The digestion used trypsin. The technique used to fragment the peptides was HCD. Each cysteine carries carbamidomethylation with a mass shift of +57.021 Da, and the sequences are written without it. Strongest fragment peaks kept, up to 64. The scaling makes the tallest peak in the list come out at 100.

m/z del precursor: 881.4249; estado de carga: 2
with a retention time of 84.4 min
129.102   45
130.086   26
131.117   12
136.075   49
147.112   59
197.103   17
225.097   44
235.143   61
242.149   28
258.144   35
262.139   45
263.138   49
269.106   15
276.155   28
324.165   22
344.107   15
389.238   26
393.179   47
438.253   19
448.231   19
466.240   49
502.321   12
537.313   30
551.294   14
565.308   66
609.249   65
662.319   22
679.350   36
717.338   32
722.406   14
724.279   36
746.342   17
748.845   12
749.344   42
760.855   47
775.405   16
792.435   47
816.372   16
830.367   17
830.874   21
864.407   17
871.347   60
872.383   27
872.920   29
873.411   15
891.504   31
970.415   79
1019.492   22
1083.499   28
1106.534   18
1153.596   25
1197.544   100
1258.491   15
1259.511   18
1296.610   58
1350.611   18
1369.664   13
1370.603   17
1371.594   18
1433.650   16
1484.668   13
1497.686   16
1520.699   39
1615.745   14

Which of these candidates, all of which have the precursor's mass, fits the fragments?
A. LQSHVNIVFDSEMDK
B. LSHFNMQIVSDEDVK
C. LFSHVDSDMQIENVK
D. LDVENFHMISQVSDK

A, namely LQSHVNIVFDSEMDK. Matching the b and y ions to the spectrum gives 22 for A, 2 for B, 2 for C and 3 for D.

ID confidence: 0.99
Labelled peaks: {"y1+ +K": 147.11, "y2+ +D": 262.14, "y3+ +M": 393.18, "y5+ +SE": 609.25, "y6+ +D": 724.28, "y7+ +F": 871.35, "y8+ +V": 970.42, "y9+ +I": 1083.50, "y10+ +N": 1197.54, "y11+ +V": 1296.61, "y12++ +H": 717.34, "y13+ +S": 1520.70, "y13++": 760.86, "b2+ +LQ": 242.15, "b4+ +SH": 466.24, "b5+ +V": 565.31, "b6+ +N": 679.35, "b7+ +I": 792.44, "b8+ +V": 891.50, "b10+ +FD": 1153.60, "b12+ +SE": 1369.66, "b14+ +MD": 1615.75, "y1-H2O+": 129.10, "y1-NH3+": 130.09, "y14-NH3++": 816.37, "b4-H2O+": 448.23, "b6-NH3+": 662.32, "b7-NH3+": 775.41, "a5+": 537.31, "internal SH-CO": 197.10, "internal SH": 225.10, "internal SHV": 324.17}